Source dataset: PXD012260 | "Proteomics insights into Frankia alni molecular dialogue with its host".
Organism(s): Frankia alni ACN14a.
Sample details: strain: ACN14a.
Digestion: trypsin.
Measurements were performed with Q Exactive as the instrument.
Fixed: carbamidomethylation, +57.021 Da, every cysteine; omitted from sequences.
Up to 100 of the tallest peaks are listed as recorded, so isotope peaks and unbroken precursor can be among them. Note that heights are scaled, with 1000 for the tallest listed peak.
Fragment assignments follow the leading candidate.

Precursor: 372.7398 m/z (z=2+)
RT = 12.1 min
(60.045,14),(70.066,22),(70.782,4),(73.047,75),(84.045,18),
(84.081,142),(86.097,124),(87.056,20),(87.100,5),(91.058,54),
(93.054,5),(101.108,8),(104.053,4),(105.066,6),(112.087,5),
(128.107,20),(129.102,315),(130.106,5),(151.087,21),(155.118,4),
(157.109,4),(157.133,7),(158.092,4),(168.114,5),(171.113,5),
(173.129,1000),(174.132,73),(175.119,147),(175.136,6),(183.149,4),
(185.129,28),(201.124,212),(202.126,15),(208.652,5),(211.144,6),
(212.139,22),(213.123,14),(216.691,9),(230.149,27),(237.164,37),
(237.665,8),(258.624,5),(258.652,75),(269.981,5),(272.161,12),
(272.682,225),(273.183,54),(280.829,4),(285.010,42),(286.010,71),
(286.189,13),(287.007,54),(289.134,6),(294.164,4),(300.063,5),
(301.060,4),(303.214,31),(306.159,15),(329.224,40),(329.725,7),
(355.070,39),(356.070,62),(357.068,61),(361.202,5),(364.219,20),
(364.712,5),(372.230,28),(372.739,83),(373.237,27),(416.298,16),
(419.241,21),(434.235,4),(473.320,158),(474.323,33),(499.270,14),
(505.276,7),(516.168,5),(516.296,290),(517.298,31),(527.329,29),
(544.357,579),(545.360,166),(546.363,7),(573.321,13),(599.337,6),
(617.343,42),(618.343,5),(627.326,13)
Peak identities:
60.045	a1
84.081	imm. K-NH3
86.097	imm. L/I
87.100	imm. L/I iso1
101.108	imm. K
112.087	imm. R-NH3
157.109	y1-H2O
157.133	int IA-CO
158.092	y1-NH3
171.113	int GI
173.129	a2
174.132	a2 iso1
175.119	y1
175.136	a2 iso2
185.129	int IA
201.124	b2
202.126	b2 iso1
237.164	y4++
237.665	y4++ iso1
272.161	b3
272.682	y5++
273.183	y5++ iso1
286.189	y2-NH3
303.214	y2
329.224	y6++
329.725	y6++ iso1
372.739	precursor++
373.237	precursor++ iso1
416.298	y3
473.320	y4
474.323	y4 iso1
527.329	y5-NH3
544.357	y5
545.360	y5 iso1
546.363	y5 iso2
Proposed peptide: SIAGIKR (99%)
Mods: none | Elemental formula: C32H61N11O9 | Error: -0.4 ppm | Bond coverage: 6 of 6 | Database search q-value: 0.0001 | Protein's organism: Frankia alni